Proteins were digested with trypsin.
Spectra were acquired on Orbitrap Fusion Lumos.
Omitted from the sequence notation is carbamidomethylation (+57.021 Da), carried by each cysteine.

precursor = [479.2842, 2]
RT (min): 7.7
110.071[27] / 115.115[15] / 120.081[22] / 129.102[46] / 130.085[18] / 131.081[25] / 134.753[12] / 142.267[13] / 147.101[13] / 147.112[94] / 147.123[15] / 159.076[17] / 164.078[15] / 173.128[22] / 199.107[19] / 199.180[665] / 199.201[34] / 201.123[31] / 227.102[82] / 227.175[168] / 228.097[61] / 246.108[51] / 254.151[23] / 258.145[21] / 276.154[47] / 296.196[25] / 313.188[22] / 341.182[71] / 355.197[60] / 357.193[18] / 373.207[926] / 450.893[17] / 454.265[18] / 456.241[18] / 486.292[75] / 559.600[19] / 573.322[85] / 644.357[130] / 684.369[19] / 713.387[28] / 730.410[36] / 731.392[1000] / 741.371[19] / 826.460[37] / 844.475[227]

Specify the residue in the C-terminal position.
That is lysine (K).

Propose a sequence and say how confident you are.
ILSASLPEK
Conf.: almost certain, 99%

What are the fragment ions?
  731.392 y_7
  373.207 y_3
  199.180 a_2
  844.475 y_8
  227.175 b_2
  644.357 y_6
  147.112 y_1
  573.322 y_5
  227.102 internal PE
  486.292 y_4
  228.097 internal SAS-18
  355.197 y_3-18
  246.108 internal SAS
  276.154 y_2
  129.102 y_1-18
  826.460 y_8-18
  201.123 internal LS
  713.387 y_7-18
  296.196 b_3-18
  131.081 internal SA-28
  173.128 internal LS-28
  258.145 y_2-18
  199.107 internal PE-28
  454.265 b_5-18
  130.085 y_1-17
  357.193 y_7-18^2
  159.076 internal SA

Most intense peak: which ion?
m/z 731.392 corresponds to y_7, i.e. the last 7 residues (SASLPEK), charge 1+.